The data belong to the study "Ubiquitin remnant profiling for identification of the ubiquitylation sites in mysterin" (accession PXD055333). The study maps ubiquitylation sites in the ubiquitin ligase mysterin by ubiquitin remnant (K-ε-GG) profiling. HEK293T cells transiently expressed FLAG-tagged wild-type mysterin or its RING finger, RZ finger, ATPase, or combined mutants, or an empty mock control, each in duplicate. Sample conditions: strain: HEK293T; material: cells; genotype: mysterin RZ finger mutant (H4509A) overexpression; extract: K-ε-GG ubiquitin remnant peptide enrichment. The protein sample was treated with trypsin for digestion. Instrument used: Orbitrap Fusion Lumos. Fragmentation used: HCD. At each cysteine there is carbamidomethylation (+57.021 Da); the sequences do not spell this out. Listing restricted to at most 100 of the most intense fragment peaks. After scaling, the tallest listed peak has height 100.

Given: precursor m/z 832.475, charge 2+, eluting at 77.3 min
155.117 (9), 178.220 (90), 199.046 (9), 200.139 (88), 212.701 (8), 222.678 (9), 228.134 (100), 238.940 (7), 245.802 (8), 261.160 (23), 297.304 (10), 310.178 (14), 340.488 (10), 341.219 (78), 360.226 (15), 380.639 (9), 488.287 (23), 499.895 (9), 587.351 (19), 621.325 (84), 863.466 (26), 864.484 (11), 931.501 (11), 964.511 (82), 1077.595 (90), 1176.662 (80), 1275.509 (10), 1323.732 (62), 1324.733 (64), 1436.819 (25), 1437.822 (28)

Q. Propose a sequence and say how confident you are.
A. NILFVITK(gg)PDVYK (0.99)

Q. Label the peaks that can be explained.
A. 310.178: y2, 621.325: y5, 863.466: y6, 964.511: y7, 1077.595: y8, 1176.662: y9, 1323.732: y10, 1436.819: y11, 228.134: b2, 341.219: b3, 488.287: b4, 587.351: b5, 200.139: a2, 261.160: int LF, 360.226: int LFV, 1324.733: y10 isotope, 1437.822: y11 isotope

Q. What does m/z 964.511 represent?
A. The m/z 964.511 peak is y7, meaning the last 7 residues (TKPDVYK), charge 1+.

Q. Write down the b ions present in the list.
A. b2, b3, b4 and b5.